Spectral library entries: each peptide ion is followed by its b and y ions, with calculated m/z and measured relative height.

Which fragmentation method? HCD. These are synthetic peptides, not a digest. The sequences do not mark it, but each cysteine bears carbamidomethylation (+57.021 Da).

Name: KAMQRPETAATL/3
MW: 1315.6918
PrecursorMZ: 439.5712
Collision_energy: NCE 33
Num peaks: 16
132.102 100 y1
200.139 6 b2
233.150 31 y2
308.173 2 b5++
331.180 2 b3
421.221 6 b7++
471.745 19 b8++
493.767 15 y9++
507.263 60 b9++
542.782 54 b10++
593.306 9 b11++
615.340 3 b5
841.435 3 b7
942.483 3 b8
1013.520 6 b9
1084.557 6 b10

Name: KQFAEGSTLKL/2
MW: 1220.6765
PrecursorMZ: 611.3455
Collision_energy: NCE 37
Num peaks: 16
132.102 9 y1
257.161 22 b2
260.197 100 y2
373.281 9 y3
404.229 9 b3
475.266 9 b4
604.309 9 b5
618.382 17 y6
661.330 9 b6
747.425 13 y7
748.362 9 b7
818.462 26 y8
849.410 30 b8
962.494 30 b9
965.530 57 y9
1093.589 22 y10

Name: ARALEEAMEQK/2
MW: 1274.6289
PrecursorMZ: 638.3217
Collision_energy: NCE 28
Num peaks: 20
147.113 26 y1
228.146 4 b2
275.171 25 y2
371.198 5 b7++
404.214 11 y3
412.267 3 b4
436.718 2 b8++
501.240 6 b9++
535.254 6 y4
541.309 10 b5
606.292 8 y5
670.352 17 b6
735.334 5 y6
741.389 41 b7
864.377 3 y7
872.429 53 b8
977.461 2 y8
1001.472 100 b9
1048.498 9 y9
1129.531 41 b10

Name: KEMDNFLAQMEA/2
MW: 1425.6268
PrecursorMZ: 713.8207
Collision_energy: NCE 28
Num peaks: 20
219.098 24 y2
258.145 2 b2
350.138 56 y3
383.165 6 b6++
439.707 26 b7++
475.226 35 b8++
478.197 15 y4
504.212 9 b4
539.255 23 b9++
549.234 10 y5
604.776 18 b10++
618.255 8 b5
662.318 3 y6
669.297 4 b11++
765.324 41 b6
809.386 1 y7
878.408 68 b7
949.445 58 b8
1077.503 100 b9
1208.544 28 b10

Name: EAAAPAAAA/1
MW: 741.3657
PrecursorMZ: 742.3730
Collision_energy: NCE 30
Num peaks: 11
201.087 5 b2
272.124 9 b3
303.166 3 y4
343.161 8 b4
400.219 1 y5
440.214 25 b5
471.256 93 y6
511.251 68 b6
542.293 25 y7
582.288 100 b7
653.325 68 b8

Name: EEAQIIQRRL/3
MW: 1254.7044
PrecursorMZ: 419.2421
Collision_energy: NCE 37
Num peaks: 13
132.102 7 y1
222.656 2 y3++
259.092 4 b2
286.685 43 y4++
288.203 13 y2
343.227 100 y5++
399.769 61 y6++
463.798 53 y7++
499.317 93 y8++
563.838 16 y9++
572.363 7 y4
685.447 9 y5
798.531 3 y6

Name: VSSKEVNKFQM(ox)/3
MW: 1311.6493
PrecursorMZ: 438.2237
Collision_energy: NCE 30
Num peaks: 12
166.053 49 y1
187.108 15 b2
294.112 13 y2
441.180 12 y3
520.266 30 y8++
531.277 24 b5
563.782 31 y9++
569.275 9 y4
607.298 100 y10++
683.318 29 y5
782.387 31 y6
911.429 33 y7

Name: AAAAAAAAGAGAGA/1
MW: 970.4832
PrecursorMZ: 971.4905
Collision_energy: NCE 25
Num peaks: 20
214.119 3 b3
275.135 1 y4
285.156 12 b4
346.172 2 y5
356.193 29 b5
403.194 9 y6
427.230 60 b6
474.231 26 y7
498.267 100 b7
545.268 22 y8
569.304 68 b8
616.305 11 y9
626.326 98 b9
687.342 6 y10
697.363 65 b10
754.384 77 b11
758.379 3 y11
825.421 46 b12
829.416 2 y12
882.443 16 b13

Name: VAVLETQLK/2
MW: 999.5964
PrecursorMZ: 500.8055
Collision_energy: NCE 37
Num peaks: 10
147.113 9 y1
171.113 100 b2
260.197 21 y2
270.181 17 b3
388.255 10 y3
489.303 44 y4
618.346 50 y5
731.430 68 y6
830.498 35 y7
901.535 20 y8

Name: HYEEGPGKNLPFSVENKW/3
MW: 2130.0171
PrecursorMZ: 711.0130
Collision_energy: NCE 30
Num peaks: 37
205.097 46 y1
301.130 85 b2
308.622 1 b5++
333.192 27 y2
430.172 16 b3
447.235 25 y3
449.706 15 b8++
455.227 2 y7++
503.753 40 y8++
506.728 62 b9++
559.215 31 b4
560.295 19 y9++
563.270 88 b10++
576.278 18 y4
611.796 12 b11++
616.236 42 b5
675.346 11 y5
685.330 9 b12++
713.289 4 b6
728.846 11 b13++
758.401 3 y13++
762.378 23 y6
770.310 37 b7
778.381 14 b14++
786.912 8 y14++
842.902 18 b15++
898.405 30 b8
899.923 11 b16++
909.446 14 y7
915.955 11 y16++
963.971 6 b17++
997.486 11 y17++
1006.499 100 y8
1012.448 7 b9
1119.583 8 y9
1125.532 23 b10
1233.626 9 y10

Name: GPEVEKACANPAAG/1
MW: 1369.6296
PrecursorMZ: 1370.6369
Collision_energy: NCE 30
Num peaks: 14
284.124 21 b3
315.166 11 y4
383.193 13 b4
512.235 23 b5
640.330 16 b6
711.367 61 b7
859.409 19 y9
871.398 30 b8
942.435 55 b9
988.452 12 y10
1056.478 100 b10
1153.531 9 b11
1224.568 24 b12
1295.605 36 b13

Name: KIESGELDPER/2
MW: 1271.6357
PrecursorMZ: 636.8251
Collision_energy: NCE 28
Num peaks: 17
175.119 9 y1
242.186 9 b2
371.229 9 b3
401.214 100 y3
458.261 2 b4
515.282 1 b5
516.241 5 y4
629.325 7 y5
644.325 4 b6
757.409 3 b7
758.368 3 y6
815.389 9 y7
872.436 42 b8
902.421 21 y8
1031.464 47 y9
1098.531 2 b10
1144.548 18 y10

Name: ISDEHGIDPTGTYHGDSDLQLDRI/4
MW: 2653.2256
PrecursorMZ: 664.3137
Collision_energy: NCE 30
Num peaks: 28
132.102 7 y1
201.123 14 b2
258.661 6 y4++
288.203 11 y2
403.230 42 y3
434.196 20 b8++
516.314 94 y4
582.252 7 b5
596.623 6 y16+++
634.815 17 y11++
639.273 13 b6
644.373 52 y5
737.354 13 y20+++
752.357 10 b7
757.457 16 y6
780.368 9 y21+++
795.381 29 y14++
818.710 20 y22+++
841.718 22 b23+++
845.905 16 y15++
847.721 100 y23+++
867.384 44 b8
894.432 45 y16++
949.395 83 b18++
951.945 13 y17++
1005.937 15 b19++
1036.998 19 y19++
1131.564 16 y10